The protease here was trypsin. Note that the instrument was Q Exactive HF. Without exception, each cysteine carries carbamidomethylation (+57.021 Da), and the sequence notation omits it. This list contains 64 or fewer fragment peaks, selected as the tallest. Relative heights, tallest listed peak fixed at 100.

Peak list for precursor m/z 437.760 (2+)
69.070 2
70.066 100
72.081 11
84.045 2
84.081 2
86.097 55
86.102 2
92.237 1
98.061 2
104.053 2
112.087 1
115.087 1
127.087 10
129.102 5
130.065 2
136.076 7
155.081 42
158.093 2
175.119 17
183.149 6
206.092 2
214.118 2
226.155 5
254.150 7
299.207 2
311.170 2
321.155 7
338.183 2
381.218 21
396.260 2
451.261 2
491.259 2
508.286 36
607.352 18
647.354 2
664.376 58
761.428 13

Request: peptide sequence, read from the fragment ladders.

Precursor at m/z 437.760 and 2+, hence neutral mass 873.505 Da.

Reading from the C-terminal end, the y series starts at water plus a proton (19.018):
y1 175.119: +156.101 = R
y2 338.183: +163.064 = Y
y3 451.261: +113.078 = L/I
y4 508.286: +57.025 = G
y5 607.352: +99.066 = V
y6 664.376: +57.024 = G
y7 761.428: +97.052 = P
From the final y ion to the whole peptide (MH+): 113.08 = L/I

Sequence matched: IPGVGLYR (theoretical mass 873.507 Da). Caveat: nothing in these steps tells L from I.

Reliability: 99%
Annotation: y1 = 175.12, y2 = 338.18, y3 = 451.26, y4 = 508.29, y5 = 607.35, y6 = 664.38, y7 = 761.43, y7 2+ = 381.22, y1-NH3 = 158.09, y2-NH3 = 321.16, y4-NH3 = 491.26, y6-NH3 = 647.35, a2 = 183.15, int. PG-CO = 127.09, int. PG = 155.08, int. GVG = 214.12, int. PGV = 254.15, int. PGVG = 311.17, P immonium = 70.07, V immonium = 72.08, L/I immonium = 86.10, R-NH3 immonium = 112.09, Y immonium = 136.08